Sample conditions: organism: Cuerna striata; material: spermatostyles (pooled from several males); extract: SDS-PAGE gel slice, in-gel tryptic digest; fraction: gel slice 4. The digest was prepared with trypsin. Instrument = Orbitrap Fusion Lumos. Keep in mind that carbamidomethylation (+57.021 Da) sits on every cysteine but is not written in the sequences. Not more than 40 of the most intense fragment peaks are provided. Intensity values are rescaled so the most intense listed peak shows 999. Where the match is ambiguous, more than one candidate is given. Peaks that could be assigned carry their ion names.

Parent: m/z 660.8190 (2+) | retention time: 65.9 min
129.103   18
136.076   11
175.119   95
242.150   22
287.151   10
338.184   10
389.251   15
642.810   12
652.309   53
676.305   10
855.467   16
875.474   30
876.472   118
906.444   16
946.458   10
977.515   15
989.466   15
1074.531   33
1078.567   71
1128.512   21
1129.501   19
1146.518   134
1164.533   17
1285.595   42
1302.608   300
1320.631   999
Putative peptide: unidentified